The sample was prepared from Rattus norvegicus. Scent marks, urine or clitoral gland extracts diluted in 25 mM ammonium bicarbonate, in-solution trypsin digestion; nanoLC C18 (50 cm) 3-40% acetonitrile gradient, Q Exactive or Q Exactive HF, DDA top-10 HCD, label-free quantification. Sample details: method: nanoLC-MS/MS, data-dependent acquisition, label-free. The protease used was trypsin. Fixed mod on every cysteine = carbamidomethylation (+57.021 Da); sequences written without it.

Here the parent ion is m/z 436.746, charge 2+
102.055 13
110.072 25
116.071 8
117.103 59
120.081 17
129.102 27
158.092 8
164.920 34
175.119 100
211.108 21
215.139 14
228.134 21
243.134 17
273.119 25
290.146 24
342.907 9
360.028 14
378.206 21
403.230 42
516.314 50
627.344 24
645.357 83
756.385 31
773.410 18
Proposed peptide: VQELLDR - 99%
Mods: none | Molecular formula: C37H65N11O13 | Share of listed intensity explained: 73% | Cleavages seen: 6 of 6 | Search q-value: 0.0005 | Observed mass: 871.477 Da | Cleavage: one end was not made by the enzyme | Stretches of unproven order: none
What each peak is:
- y1, 175.119
- y2, 290.146
- y3, 403.230
- y4, 516.314
- y5, 645.357
- y6, 773.410
- b2, 228.134
- y1-NH3, 158.092
- y2-NH3, 273.119
- y5-H2O, 627.344
- y6-NH3, 756.385
- y6-H2O++, 378.206
- b2-NH3, 211.108
- EL-CO internal, 215.139
- EL internal, 243.134
- imm. E, 102.055